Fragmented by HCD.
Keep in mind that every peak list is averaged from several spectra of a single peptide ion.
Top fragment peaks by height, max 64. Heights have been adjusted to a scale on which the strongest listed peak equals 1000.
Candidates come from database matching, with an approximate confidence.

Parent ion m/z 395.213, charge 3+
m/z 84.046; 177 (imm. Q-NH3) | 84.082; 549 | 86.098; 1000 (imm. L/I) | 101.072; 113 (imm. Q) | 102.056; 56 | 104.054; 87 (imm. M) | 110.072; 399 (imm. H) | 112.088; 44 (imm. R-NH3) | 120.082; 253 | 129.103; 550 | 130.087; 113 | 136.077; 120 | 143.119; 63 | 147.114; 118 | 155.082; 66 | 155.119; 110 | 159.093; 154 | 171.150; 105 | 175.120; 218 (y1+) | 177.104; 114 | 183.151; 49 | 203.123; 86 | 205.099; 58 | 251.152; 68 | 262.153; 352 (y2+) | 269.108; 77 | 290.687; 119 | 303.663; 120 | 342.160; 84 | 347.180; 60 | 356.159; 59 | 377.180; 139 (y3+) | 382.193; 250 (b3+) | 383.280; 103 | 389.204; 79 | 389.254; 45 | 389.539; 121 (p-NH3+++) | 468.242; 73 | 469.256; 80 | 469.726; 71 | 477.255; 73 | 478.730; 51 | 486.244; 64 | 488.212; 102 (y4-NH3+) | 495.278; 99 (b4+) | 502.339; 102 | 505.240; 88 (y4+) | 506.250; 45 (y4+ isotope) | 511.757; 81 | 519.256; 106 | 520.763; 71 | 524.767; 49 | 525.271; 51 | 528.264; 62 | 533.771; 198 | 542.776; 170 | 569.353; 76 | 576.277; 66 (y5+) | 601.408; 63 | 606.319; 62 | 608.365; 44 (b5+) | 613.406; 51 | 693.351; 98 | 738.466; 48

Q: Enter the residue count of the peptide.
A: Its length is 10 residues.

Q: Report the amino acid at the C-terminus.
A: R, that is, arginine.

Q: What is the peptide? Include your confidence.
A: LMHLLAQDSR
Posterior probability: 0.99